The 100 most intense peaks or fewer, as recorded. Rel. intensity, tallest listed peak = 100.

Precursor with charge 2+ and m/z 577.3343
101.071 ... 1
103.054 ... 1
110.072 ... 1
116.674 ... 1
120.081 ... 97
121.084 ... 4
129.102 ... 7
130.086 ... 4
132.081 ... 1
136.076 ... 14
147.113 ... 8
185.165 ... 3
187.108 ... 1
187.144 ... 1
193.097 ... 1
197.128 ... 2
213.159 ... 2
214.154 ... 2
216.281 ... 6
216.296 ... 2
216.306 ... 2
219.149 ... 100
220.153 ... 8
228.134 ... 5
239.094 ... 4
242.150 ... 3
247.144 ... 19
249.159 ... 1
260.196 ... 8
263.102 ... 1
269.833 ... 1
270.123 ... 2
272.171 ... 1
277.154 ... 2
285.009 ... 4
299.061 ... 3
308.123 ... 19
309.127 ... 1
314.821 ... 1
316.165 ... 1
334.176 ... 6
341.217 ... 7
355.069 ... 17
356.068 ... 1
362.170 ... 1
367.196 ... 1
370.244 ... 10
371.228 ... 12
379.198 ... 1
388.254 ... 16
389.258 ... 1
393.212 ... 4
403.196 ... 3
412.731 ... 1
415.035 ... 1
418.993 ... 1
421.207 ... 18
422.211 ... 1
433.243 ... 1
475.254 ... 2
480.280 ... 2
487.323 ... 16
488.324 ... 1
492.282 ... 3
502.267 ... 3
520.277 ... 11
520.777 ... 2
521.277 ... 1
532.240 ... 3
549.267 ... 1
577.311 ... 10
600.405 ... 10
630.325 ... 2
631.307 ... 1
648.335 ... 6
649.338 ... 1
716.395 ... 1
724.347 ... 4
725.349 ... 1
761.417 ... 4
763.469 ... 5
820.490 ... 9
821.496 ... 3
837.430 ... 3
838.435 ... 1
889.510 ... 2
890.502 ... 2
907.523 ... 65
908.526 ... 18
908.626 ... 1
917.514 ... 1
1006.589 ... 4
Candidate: FVSGYLVQLK
How sure: secure, 99%
Lower-ranked matches: none in contention
Modifications: none
Elemental formula: C56H88N12O14
Precursor mass error: -0.2 ppm
Share of listed intensity explained: 80%
Bond coverage: 9 of 9
Neutral mass: 1152.654 Da
Residues the ladder does not order: none
Peak annotations: 101.071 -> imm(Q) | 120.081 -> imm(F) | 121.084 -> imm(F) isotope | 129.102 -> y1-H2O | 130.086 -> y1-NH3 | 136.076 -> imm(Y) | 147.113 -> y1 | 185.165 -> int. LV-CO | 187.108 -> int. VS | 213.159 -> int. LV | 214.154 -> int. QL-CO | 219.149 -> a2 | 220.153 -> a2 isotope | 228.134 -> int. VQ | 242.150 -> int. QL | 247.144 -> b2 | 249.159 -> int. YL-CO | 260.196 -> y2 | 277.154 -> int. YL | 308.123 -> int. SGY | 309.127 -> int. SGY isotope | 316.165 -> b3-H2O | 334.176 -> b3 | 341.217 -> int. LVQ | 370.244 -> y3-H2O | 371.228 -> y3-NH3 | 388.254 -> y3 | 389.258 -> y3 isotope | 421.207 -> int. SGYL | 422.211 -> int. SGYL isotope | 433.243 -> int. GYLV | 487.323 -> y4 | 488.324 -> y4 isotope | 600.405 -> y5 | 763.469 -> y6 | 820.490 -> y7 | 821.496 -> y7 isotope | 889.510 -> y8-H2O | 890.502 -> y8-NH3 | 907.523 -> y8 | 908.526 -> y8 isotope | 1006.589 -> y9

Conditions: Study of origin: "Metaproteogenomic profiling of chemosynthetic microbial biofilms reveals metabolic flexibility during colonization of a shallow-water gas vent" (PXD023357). Proteins extracted in Laemmli buffer with DTT, sonication, 95 °C, then urea; SDS-PAGE in-gel tryptic digest; label-free nanoLC-MS/MS on C18 with Q Exactive HF, data-dependent top-20 HCD; X!Tandem search against metagenomes. Conditions of this sample: organism: microbial mat metagenome (Epsilon- and Gammaproteobacteria); material: filamentous microbial biofilm; setting: shallow-water marine gas vent, about 3 m depth; extract: total protein, Laemmli buffer and urea, in-gel trypsin digest; method: label-free nanoLC-MS/MS, C18, Q Exactive HF, data-dependent acquisition. Cleavage enzyme: trypsin.